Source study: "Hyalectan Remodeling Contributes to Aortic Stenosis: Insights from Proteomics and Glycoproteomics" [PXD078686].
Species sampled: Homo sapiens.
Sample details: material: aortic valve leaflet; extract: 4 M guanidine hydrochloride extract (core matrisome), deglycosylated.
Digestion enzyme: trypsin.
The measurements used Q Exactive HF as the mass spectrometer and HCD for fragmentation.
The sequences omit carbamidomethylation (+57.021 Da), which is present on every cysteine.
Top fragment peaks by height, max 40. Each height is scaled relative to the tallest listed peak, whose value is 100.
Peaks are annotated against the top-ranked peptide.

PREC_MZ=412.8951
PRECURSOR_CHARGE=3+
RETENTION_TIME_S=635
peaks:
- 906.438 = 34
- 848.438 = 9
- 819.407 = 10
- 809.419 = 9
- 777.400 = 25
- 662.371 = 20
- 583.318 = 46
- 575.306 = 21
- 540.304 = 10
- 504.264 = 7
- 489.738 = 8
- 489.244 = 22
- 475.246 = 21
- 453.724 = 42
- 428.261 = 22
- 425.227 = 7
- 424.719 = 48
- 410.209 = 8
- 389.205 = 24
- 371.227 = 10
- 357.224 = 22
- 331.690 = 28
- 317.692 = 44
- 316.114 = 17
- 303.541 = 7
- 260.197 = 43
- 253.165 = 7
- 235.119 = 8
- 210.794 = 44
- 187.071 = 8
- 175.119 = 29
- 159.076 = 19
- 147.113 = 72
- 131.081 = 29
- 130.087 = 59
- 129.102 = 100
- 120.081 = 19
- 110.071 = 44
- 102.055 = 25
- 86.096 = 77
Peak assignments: 86.096 [immonium L/I] | 102.055 [immonium E] | 110.071 [immonium H] | 129.102 [y1-H2O] | 130.087 [y1-NH3] | 131.081 [a2] | 147.113 [y1] | 159.076 [b2] | 187.071 [int(AD)] | 235.119 [int(PH)] | 260.197 [y2] | 316.114 [int(ADE)] | 331.690 [b6^2] | 357.224 [int(SLR)] | 371.227 [y3-H2O] | 424.719 [b8^2] | 428.261 [b4] | 489.244 [b9^2] | 504.264 [y4] | 575.306 [y5] | 583.318 [y10^2] | 662.371 [b6] | 809.419 [y7] | 848.438 [b8]
Putative IDs:
#1 ASLRPHADELK: confident
Chemical formula: C53H89N17O17
Calculated monoisotopic mass: 1235.6622 Da
Explained intensity: 69%
Cleavages seen: 8 of 10
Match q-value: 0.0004
Protein's organism: Homo sapiens
Peptide ends: one end was not made by the enzyme